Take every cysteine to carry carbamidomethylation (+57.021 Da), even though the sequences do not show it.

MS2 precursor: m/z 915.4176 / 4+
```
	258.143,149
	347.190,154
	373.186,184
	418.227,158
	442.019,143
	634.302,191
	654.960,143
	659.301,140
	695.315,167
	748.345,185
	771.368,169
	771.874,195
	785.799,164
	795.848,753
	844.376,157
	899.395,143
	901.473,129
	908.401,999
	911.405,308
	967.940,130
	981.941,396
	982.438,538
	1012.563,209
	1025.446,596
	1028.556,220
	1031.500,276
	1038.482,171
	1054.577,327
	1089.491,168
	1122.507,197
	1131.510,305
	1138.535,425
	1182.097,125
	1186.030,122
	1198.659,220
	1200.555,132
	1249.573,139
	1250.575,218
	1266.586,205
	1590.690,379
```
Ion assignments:
908.401 b17^2
795.848 b15^2
1025.446 y9
982.438 b18^2 isotope
1138.535 y10
981.941 b18^2
1590.690 b15
911.405 y8
1131.510 b21^2
1266.586 y11
1122.507 b21-H2O^2
634.302 y6
748.345 y7
373.186 internal PQF
1038.482 b19^2
1089.491 b10
418.227 y4
844.376 b16^2
347.190 y3
258.143 y2-H2O
899.395 b17-H2O^2
654.960 b18^3
659.301 b12^2
1249.573 y11-NH3
Call: ACVENGAHHIDISGEPQFLEGMQLNYNSEAAEK 99%
Chemical formula: C155H236N44O55S2
Mass error: -1.4 ppm
Share of listed intensity explained: 71%
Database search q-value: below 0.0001
From protein: Saccharopine dehydrogenase-like oxidoreductase (SCCPDH, A0A671UW85)
Protein positions: 115-147
Species: Sparus aurata
Order not shown by the fragments: A1-I10, D11-I12, S13-E15, E20-G21, S28-E29, A31-K33

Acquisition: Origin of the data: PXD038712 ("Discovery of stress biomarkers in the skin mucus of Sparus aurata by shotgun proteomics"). The sample analysed here came from Sparus aurata. Conditions of this sample: material: skin mucus; treatment: hypoxia. Peptides were produced with trypsin as the protease. Data acquired on Q Exactive.